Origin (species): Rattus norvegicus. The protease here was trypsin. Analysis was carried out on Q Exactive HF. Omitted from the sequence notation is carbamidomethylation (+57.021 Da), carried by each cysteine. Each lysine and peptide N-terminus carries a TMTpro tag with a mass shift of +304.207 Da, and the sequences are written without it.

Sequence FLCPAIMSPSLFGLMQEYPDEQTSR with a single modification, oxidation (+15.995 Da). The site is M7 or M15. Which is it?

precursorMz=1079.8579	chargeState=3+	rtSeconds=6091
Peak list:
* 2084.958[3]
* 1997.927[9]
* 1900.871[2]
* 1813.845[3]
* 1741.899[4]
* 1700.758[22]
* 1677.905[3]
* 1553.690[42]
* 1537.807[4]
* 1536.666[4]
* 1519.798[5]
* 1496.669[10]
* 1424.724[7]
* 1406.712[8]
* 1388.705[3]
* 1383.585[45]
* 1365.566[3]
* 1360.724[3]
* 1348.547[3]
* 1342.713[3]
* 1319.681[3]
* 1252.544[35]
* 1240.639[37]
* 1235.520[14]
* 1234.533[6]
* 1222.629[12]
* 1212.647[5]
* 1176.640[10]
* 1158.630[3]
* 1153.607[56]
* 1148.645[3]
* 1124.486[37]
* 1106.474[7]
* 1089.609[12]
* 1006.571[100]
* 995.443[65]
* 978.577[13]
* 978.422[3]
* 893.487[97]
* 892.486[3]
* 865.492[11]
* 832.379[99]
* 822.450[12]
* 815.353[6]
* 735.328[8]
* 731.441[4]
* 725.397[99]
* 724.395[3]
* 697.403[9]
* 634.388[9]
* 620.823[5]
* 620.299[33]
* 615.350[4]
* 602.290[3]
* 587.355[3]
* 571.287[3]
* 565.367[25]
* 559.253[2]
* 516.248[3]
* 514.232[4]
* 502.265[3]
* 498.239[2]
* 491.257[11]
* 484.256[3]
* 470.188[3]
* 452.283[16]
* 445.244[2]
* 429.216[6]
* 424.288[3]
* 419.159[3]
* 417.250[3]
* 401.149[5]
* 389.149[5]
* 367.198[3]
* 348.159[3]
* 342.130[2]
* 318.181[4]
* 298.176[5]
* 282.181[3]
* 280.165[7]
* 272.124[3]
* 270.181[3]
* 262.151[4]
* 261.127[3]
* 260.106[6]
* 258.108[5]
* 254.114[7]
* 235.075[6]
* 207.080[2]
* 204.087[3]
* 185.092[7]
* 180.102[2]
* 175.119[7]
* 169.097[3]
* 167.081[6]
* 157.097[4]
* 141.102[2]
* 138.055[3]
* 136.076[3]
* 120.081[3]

Judged by b7 at 1153.607, y11 at 1383.585 and y13 at 1553.690, the fit is to M7 and not to M15. M7 carries the modification: FLCPAIM(+15.99)SPSLFGLMQEYPDEQTSR.

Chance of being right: 99%
Assigned peaks:
120.081 → imm. F
136.076 → imm. Y
141.102 → int PA-CO
157.097 → int SP-CO
167.081 → int SP-H2O
169.097 → int PA
175.119 → y1
185.092 → int SP
207.080 → int M(+15.99)S-CO
235.075 → int M(+15.99)S
254.114 → int SPS-H2O
258.108 → int QE
260.106 → int MQ
261.127 → int IM(+15.99)
262.151 → y2
272.124 → int SPS
280.165 → int PSL-H2O
282.181 → int PAI
298.176 → int PSL
318.181 → int LFG
342.130 → int PDE
348.159 → int IM(+15.99)S
389.149 → int MQE
419.159 → int M(+15.99)SPS
424.288 → a1
429.216 → int PAIM(+15.99)
445.244 → int PSLF
452.283 → b1
470.188 → int PDEQ
491.257 → y4
502.265 → int PSLFG
516.248 → int PAIM(+15.99)S
565.367 → b2
602.290 → y5-H2O
615.350 → int PSLFGL
620.299 → y5
697.403 → a3
725.397 → b3
735.328 → y6
815.353 → y7-NH3
822.450 → b4
832.379 → y7
865.492 → a5
893.487 → b5
978.422 → y8-NH3
978.577 → a6
995.443 → y8
1006.571 → b6
1089.609 → b7-CH4SO
1106.474 → y9-H2O
1124.486 → y9
1153.607 → b7
1176.640 → b8-CH4SO
1212.647 → a8
1222.629 → b8-H2O
1234.533 → y10-H2O
1235.520 → y10-NH3
1240.639 → b8
1252.544 → y10
1319.681 → b9-H2O
1360.724 → b10-CH4SO
1365.566 → y11-H2O
1383.585 → y11
1406.712 → b10-H2O
1424.724 → b10
1496.669 → y12
1519.798 → b11-H2O
1536.666 → y13-NH3
1537.807 → b11
1553.690 → y13
1677.905 → b13-CH4SO
1700.758 → y14
1741.899 → b13
1813.845 → y15
1900.871 → y16
1997.927 → y17
2084.958 → y18